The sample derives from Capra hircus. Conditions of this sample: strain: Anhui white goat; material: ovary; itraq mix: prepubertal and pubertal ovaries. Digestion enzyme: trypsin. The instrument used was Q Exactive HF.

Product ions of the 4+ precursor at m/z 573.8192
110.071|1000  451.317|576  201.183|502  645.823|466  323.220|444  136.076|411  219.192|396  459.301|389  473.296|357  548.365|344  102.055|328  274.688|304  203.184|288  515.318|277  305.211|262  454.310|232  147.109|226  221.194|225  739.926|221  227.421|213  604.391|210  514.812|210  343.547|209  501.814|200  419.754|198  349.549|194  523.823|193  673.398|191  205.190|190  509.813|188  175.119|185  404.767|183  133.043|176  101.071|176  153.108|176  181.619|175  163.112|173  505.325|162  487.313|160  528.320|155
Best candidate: (+304.21)-SLVPHYC(+57.02)ELVGANPK(+304.21)
Confidence: fairly high
Lower-ranked matches: none
Modified residues: an iTRAQ 8-plex tag on the N-terminus, carbamidomethylation on C7 and an iTRAQ 8-plex tag on K15 | Chemical formula: C89[13C]14H166N26[15N]2O28S | Theoretical neutral mass: 2291.2557 Da | Precursor error: -3.5 ppm | Explained intensity: 43% | Backbone bonds with an ion: 6 of 14 | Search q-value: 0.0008 | From protein: N-terminal kinase-like protein (SCYL1, A0A8C2RXX7) | Position in protein: 235-249 | Protein's organism: Capra hircus
Fragment ions:
110.071|1000 [immonium H]  451.317|576 [y1+]  201.183|502 [?]  645.823|466 [b8++]  323.220|444 [?]  136.076|411 [immonium Y]  219.192|396 [?]  459.301|389 [?]  473.296|357 [?]  548.365|344 [y2+]  102.055|328 [immonium E]  274.688|304 [y2++]  203.184|288 [?]  515.318|277 [?]  305.211|262 [whole tag]  454.310|232 [?]  147.109|226 [?]  221.194|225 [?]  739.926|221 [?]  227.421|213 [?]  604.391|210 [b3+]  514.812|210 [?]  343.547|209 [?]  501.814|200 [y7++]  419.754|198 [b5++]  349.549|194 [?]  523.823|193 [?]  673.398|191 [?]  205.190|190 [?]  509.813|188 [?]  175.119|185 [?]  404.767|183 [?]  133.043|176 [immonium C(cam)]  101.071|176 [?]  153.108|176 [?]  181.619|175 [?]  163.112|173 [?]  505.325|162 [b2+]  487.313|160 [b2-H2O+]  528.320|155 [?]